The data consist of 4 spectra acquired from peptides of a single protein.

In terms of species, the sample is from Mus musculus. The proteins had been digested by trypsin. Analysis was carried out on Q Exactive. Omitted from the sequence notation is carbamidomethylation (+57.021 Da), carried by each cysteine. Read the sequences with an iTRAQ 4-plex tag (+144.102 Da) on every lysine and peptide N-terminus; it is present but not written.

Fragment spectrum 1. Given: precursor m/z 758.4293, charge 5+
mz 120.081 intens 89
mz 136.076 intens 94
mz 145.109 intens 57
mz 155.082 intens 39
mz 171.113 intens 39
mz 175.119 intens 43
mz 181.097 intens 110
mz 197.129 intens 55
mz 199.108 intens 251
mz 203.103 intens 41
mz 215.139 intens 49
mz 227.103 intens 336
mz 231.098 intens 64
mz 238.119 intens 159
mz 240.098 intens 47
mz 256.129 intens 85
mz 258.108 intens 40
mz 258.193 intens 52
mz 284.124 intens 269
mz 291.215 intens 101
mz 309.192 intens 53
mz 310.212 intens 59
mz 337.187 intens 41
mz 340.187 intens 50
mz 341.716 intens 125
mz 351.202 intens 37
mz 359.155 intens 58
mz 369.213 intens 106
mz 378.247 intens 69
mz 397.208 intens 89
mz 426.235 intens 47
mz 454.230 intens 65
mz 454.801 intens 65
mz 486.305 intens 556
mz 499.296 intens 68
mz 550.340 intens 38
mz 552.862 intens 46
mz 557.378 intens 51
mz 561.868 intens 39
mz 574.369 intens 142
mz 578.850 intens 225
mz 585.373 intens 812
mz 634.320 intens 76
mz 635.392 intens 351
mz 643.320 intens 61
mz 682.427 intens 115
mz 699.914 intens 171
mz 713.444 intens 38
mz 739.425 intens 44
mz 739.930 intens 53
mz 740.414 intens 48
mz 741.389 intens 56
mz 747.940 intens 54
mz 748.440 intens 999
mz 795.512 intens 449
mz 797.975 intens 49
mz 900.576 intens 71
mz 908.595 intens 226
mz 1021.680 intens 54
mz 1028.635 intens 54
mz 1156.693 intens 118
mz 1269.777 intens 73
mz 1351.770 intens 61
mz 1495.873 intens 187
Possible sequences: {"LLDVPILLTEQYPEGLGPTVPELGAQGIRPVSK": "90%"}
Peak identities: 748.440 y13^2, 585.373 b4, 486.305 b3, 795.512 b6, 635.392 y11^2, 227.103 internal PE, 284.124 internal PEG, 199.108 internal PT, 908.595 b7, 578.850 y10^2, 1495.873 y13, 699.914 y12^2, 238.119 internal GPT-H2O, 574.369 y4, 1156.693 y10, 682.427 b5, 181.097 internal PT-H2O, 369.213 internal LGPT, 291.215 y1, 136.076 imm(Y), 397.208 internal PEGL, 256.129 internal GPT, 1269.777 y11, 900.576 y7, 378.247 y2, 499.296 y13^3, 454.230 internal PEGLG, 231.098 internal TE, 310.212 internal VPI, 359.155 internal TEQ, 145.109 whole tag, 197.129 internal VP, 1021.680 b8, 1028.635 y8, 739.930 y13-NH3^2, 258.193 b1, 557.378 a4, 340.187 internal PEL, 797.975 y14^2, 215.139 internal LT, 240.098 internal EQ-H2O, 203.103 internal TE-CO, 258.108 internal EQ, 171.113 internal GL, 155.082 internal GP, 550.340 y9^2, 713.444 y5-NH3

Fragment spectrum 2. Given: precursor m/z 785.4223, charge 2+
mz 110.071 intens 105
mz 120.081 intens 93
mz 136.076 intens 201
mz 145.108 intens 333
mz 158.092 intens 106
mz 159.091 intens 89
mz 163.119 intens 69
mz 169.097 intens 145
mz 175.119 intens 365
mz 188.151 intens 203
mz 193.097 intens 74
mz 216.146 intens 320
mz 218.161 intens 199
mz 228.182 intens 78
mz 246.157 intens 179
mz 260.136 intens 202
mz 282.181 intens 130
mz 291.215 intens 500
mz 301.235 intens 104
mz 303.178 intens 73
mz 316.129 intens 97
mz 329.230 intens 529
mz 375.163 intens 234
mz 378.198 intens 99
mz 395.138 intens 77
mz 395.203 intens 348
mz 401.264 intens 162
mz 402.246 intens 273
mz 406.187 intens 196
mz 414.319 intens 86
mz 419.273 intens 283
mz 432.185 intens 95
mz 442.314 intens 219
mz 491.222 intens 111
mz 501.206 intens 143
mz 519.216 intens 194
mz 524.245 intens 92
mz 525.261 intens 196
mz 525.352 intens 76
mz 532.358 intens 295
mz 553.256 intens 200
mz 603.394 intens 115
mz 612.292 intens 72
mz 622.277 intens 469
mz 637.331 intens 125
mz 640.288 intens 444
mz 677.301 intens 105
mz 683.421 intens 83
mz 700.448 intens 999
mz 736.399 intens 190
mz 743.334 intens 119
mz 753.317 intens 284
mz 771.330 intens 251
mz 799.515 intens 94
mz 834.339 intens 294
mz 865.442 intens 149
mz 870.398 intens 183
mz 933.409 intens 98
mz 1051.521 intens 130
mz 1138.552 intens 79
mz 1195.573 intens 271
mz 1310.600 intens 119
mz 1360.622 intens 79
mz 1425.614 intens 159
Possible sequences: {"TCFSMVPALQK": "99%"}
Peak identities: 700.448 y5, 291.215 y1, 622.277 b4-H2O, 640.288 b4, 145.108 whole tag, 532.358 y3, 753.317 b5-H2O, 419.273 y2, 402.246 y2-NH3, 771.330 b5, 553.256 b3, 218.161 a1, 406.187 b2, 525.261 a3, 870.398 b6, 246.157 b1, 401.264 y2-H2O, 169.097 internal PA, 282.181 internal PAL, 743.334 a5, 603.394 y4, 799.515 y6, 120.081 imm(F), 683.421 y5-NH3, 395.138 internal CFS, 612.292 a4

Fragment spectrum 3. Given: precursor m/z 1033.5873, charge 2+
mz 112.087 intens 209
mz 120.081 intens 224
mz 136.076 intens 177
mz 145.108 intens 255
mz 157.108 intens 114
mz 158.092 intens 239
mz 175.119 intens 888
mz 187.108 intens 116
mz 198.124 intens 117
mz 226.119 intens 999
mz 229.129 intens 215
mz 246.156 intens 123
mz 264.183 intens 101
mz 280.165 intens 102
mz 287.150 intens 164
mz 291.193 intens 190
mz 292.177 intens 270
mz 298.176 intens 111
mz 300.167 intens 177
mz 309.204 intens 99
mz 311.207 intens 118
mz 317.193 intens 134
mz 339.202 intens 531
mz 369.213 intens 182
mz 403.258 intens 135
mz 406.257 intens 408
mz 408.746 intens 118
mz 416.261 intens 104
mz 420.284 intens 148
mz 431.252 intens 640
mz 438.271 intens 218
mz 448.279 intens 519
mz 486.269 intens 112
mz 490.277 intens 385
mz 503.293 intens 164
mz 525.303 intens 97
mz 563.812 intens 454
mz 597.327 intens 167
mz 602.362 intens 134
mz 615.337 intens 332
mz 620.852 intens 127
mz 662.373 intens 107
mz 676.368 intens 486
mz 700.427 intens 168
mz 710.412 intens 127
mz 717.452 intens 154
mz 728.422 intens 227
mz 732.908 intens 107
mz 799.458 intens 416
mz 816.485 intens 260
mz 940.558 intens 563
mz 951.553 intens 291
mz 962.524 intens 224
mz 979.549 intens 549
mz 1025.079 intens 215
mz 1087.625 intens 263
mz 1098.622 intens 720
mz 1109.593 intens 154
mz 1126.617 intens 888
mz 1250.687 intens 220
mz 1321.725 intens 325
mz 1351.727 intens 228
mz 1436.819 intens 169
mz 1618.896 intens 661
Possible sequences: {"FRPSIAYFPQIVSVAAR": "99%"}
Peak identities: 226.119 internal PQ, 175.119 y1, 1126.617 b8, 1098.622 a8, 1618.896 y15, 431.252 b2-NH3, 940.558 y9, 979.549 b7, 339.202 internal PQI, 448.279 b2, 676.368 b10^2, 563.812 b8^2, 799.458 b6-NH3, 615.337 b4-NH3, 1321.725 y12, 951.553 a7, 292.177 b1, 1087.625 y10, 816.485 b6, 145.108 whole tag, 158.092 y1-NH3, 1351.727 b10, 728.422 b5-NH3, 962.524 b7-NH3, 120.081 imm(F), 1250.687 y11, 438.271 internal PQIV, 229.129 y2-NH3, 1025.079 precursor-NH3^2, 112.087 imm(R-NH3), 369.213 internal PSIA, 300.167 y3-NH3, 136.076 imm(Y), 503.293 y5, 1109.593 b8-NH3, 420.284 a2, 317.193 y3, 602.362 y6, 246.156 y2, 198.124 internal PQ-CO, 187.108 internal VS, 157.108 y1-H2O, 486.269 y5-NH3, 298.176 internal PSI, 732.908 b11^2, 416.261 y4, 280.165 internal PSI-H2O, 264.183 a1, 525.303 internal PQIVS

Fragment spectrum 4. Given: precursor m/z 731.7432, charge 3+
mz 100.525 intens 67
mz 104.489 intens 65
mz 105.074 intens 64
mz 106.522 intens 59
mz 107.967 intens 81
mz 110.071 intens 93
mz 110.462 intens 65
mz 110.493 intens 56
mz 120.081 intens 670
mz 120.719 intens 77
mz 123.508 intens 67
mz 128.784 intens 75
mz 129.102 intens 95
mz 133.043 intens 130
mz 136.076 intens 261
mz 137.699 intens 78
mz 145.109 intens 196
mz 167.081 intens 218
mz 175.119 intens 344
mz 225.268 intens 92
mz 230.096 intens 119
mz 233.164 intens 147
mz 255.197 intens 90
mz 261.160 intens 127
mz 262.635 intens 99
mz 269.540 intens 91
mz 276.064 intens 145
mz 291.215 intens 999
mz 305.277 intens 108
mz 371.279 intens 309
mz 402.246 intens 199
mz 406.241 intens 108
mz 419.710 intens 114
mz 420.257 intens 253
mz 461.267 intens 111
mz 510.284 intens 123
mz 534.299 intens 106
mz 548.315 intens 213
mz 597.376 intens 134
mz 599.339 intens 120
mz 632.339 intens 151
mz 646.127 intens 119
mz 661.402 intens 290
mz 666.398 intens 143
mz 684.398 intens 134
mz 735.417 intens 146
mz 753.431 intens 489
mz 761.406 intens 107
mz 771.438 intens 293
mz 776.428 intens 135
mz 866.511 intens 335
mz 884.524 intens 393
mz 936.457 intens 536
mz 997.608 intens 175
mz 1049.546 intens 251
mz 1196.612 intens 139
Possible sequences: {"ILPESSILFLCDLQEK": "99%"}
Peak identities: 291.215 y1, 120.081 imm(F), 936.457 y6, 753.431 b6-H2O, 884.524 b7, 866.511 b7-H2O, 371.279 b2, 771.438 b6, 661.402 y4, 420.257 y2, 1049.546 y7, 548.315 y3, 402.246 y2-H2O, 145.109 whole tag, 997.608 b8, 233.164 internal LF-CO, 276.064 internal CD, 666.398 b5-H2O, 1196.612 y8, 776.428 y5, 597.376 b4, 684.398 b5, 133.043 imm(C(cam)), 261.160 internal LF

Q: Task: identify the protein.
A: Isochorismatase domain-containing protein 2A (Isoc2a, P85094).

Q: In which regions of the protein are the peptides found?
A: ILPESSILFLCDLQEK (11-26), FRPSIAYFPQIVSVAAR (27-43), LLDVPILLTEQYPEGLGPTVPELGAQGIRPVSK (50-82), TCFSMVPALQK (83-93).

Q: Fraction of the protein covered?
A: A total of 77 of 206 residues (37%).